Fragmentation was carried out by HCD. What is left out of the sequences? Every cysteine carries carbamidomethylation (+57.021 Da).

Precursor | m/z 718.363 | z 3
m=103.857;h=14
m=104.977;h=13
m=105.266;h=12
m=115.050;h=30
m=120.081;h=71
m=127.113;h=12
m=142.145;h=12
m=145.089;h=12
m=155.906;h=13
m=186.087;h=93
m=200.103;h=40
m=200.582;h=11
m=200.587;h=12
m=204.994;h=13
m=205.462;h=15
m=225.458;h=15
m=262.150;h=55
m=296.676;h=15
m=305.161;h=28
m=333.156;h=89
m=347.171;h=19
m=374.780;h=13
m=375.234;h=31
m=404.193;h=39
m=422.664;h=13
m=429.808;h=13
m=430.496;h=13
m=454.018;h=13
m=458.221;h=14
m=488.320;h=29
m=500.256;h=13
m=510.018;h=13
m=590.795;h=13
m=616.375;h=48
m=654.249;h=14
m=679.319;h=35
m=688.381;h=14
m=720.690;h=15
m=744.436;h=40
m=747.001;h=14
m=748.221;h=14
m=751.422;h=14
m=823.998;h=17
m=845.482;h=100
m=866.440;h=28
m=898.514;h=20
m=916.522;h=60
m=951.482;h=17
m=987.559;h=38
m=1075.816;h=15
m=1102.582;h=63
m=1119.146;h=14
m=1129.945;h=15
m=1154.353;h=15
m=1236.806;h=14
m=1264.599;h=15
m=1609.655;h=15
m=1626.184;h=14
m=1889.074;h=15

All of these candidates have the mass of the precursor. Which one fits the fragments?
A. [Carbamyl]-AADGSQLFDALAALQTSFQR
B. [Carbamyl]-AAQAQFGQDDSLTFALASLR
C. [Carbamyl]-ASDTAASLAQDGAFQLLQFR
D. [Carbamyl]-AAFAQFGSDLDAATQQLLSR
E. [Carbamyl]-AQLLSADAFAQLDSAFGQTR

D = [Carbamyl]-AAFAQFGSDLDAATQQLLSR. b and y ions with a match: 2 for A, 3 for B, 1 for C, 14 for D and 1 for E.

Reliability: near certain
Peak assignments: b1 (115.050) | imm. F (120.081) | b2 (186.087) | internal-AQ (200.103) | y2 (262.150) | a3 (305.161) | b3 (333.156) | internal-FAQ (347.171) | y3 (375.234) | b4 (404.193) | y4 (488.320) | y5 (616.375) | b6 (679.319) | y6 (744.436) | y7 (845.482) | y16-H2O^2 (866.440) | y8-H2O (898.514) | y8 (916.522) | y9 (987.559) | y10 (1102.582)